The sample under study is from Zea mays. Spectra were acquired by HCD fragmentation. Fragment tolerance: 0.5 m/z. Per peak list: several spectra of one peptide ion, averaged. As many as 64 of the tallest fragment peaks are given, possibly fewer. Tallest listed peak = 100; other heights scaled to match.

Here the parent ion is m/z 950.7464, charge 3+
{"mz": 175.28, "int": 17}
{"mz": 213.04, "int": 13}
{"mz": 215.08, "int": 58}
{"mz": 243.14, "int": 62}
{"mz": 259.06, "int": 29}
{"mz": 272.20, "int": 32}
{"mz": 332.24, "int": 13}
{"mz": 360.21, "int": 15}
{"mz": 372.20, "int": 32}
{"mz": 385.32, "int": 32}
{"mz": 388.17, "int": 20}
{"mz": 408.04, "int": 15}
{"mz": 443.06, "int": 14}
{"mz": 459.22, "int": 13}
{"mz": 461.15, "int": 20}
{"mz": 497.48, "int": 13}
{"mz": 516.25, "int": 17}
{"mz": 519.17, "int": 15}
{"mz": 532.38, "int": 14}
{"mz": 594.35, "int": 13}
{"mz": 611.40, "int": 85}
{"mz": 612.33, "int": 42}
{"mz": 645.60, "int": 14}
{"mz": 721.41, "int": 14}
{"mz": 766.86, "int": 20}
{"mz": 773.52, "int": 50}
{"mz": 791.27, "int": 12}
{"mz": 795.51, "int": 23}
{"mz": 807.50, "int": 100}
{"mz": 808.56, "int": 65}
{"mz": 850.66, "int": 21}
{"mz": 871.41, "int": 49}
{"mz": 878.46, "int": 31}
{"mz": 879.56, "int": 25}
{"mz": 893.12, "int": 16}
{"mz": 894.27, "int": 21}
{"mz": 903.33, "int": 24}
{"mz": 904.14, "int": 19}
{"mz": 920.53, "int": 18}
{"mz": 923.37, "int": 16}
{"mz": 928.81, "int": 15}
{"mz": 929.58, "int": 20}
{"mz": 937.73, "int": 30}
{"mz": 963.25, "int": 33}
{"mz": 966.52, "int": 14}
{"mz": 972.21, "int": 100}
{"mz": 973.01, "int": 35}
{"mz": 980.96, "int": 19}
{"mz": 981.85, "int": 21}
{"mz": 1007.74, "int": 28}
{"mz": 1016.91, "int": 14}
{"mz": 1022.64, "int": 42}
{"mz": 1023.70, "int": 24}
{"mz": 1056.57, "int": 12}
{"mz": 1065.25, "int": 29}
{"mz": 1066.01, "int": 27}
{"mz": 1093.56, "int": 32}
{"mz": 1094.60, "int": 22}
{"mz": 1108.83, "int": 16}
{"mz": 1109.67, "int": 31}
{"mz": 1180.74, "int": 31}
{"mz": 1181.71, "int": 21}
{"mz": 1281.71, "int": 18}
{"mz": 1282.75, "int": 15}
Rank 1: LEEM(+15.99)SDASS(+79.97)SQGGGHTSAGSAPVPELPR
P(correct): 40%
Alternative assignments: LEEM(+15.99)SDASSS(+79.97)QGGGHTSAGSAPVPELPR (prob. 35%); LEEM(+15.99)SDAS(+79.97)SSQGGGHTSAGSAPVPELPR (prob. 25%)
Ion assignments (best match): 175.28 y1, 215.08 a2, 243.14 b2, 272.20 y2, 372.20 b3, 385.32 y3, 519.17 b4, 594.35 y5-NH3, 611.40 y5, 612.33 y5 iso1, 721.41 b6, 766.86 y16^2, 795.51 y17^2, 807.50 y7, 808.56 y7 iso1, 878.46 y8, 903.33 y19^2, 937.73 y20-H3PO4^2 or b20-H3PO4^2, 980.96 y21-H3PO4^2, 1022.64 y10, 1023.70 y10 iso1, 1056.57 y22-H2O^2, 1093.56 y11, 1094.60 y11 iso1, 1180.74 y12, 1181.71 y12 iso1, 1281.71 y13, 1282.75 y13 iso1